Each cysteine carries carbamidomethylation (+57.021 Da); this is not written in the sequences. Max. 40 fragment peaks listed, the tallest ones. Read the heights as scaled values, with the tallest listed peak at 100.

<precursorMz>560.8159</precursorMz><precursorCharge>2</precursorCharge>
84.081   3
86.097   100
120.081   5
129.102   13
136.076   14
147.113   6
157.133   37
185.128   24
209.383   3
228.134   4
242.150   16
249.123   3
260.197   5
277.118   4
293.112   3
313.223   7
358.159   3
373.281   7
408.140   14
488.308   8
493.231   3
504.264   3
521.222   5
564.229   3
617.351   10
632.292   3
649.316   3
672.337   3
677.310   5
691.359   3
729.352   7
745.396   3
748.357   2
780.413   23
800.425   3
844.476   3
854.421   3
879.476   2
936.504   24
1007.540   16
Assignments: 84.081: immonium K-17 | 86.097: immonium L/I | 129.102: y1-18 | 136.076: immonium Y | 147.113: y1 | 157.133: a2 | 185.128: b2 | 228.134: int AGV | 242.150: b3 | 260.197: y2 | 293.112: int YE | 358.159: int EDL | 373.281: y3 | 408.140: int YED | 488.308: y4 | 521.222: int YEDL | 617.351: y5 | 748.357: b7 | 780.413: y6 | 879.476: y7 | 936.504: y8 | 1007.540: y9
Interpretation: IAGVYEDLLK
ID confidence: 99%
Other contenders: none
Elemental formula: C52H85N11O16 | Theoretical neutral mass: 1119.6176 Da | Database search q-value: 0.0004 | Order not shown by the fragments: none

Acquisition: Derived from Ursus arctos arctos. Recorded for this sample: material: blood plasma (EDTA); extract: 50K MWCO filter permeate. Peptides were produced with trypsin as the protease. Spectra were recorded on Q Exactive HF using HCD fragmentation.